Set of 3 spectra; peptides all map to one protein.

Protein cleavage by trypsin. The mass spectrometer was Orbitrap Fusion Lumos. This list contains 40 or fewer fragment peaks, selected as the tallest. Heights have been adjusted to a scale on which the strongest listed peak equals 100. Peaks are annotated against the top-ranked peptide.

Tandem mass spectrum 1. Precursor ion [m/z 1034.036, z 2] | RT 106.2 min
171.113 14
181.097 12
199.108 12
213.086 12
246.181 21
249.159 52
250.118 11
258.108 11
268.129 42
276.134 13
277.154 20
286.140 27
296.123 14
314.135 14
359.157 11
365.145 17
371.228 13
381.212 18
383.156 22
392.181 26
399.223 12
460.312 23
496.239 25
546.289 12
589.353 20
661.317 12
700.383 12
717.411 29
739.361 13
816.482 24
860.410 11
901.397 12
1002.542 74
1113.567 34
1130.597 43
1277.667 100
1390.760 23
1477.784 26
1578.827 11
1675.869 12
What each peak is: int. PT-28 171.113, int. PT-18 181.097, int. PT 199.108, int. DP 213.086, y2 246.181, a2 249.159, int. QE 258.108, int. PTS-18 268.129, int. FQ 276.134, b2 277.154, int. PTS 286.140, int. DPT-18 296.123, int. DPT 314.135, int. QET 359.157, b3 392.181, int. PTSL 399.223, y4 460.312, int. PTSLF 546.289, y5 589.353, y6-17 700.383, y6 717.411, y7 816.482, y9 1002.542, y10-17 1113.567, y10 1130.597, y11 1277.667, y12 1390.760, y13 1477.784, y14 1578.827, y15 1675.869
First choice: YLDPTSLFQGEVQETIVK
Reliability: 99%

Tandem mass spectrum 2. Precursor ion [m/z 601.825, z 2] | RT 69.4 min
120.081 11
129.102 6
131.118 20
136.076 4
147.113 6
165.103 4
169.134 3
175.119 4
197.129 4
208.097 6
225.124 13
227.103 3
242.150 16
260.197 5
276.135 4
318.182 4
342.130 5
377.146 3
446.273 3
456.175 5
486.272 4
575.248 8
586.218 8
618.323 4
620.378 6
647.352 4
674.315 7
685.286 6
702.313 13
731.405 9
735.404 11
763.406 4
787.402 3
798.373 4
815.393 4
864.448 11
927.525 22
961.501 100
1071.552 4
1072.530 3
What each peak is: Imm-F 120.081, y1-18 129.102, y1 147.113, b2-17 225.124, int. PE 227.103, b2 242.150, y2 260.197, int. PED 342.130, int. DNF 377.146, int. PEDN 456.175, y5 620.378, int. PEDNFV 702.313, y6 735.404, y7 864.448, y8 961.501, y9-18 1071.552, y9-17 1072.530
First choice: LQPEDNFVLK
Reliability: 99%

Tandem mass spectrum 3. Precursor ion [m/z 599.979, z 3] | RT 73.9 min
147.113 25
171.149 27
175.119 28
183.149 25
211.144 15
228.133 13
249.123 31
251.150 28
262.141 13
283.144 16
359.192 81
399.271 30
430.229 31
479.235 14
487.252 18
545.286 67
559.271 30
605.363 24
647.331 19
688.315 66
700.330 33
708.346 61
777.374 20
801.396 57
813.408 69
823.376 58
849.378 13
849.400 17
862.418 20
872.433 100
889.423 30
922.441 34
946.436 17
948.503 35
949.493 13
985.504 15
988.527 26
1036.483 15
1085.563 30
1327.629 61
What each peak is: y1 147.113, b2 228.133, y2 262.141, y3 359.192, y4 430.229, y5 559.271, y6 688.315, b6 700.330, y7 801.396, b7 813.408, y8 872.433
First choice: NLDKDNLLALEEAPDK
Reliability: 99%

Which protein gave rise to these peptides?
Uncharacterized protein (g.22145, A0A1B6GCI3, Cuerna arida).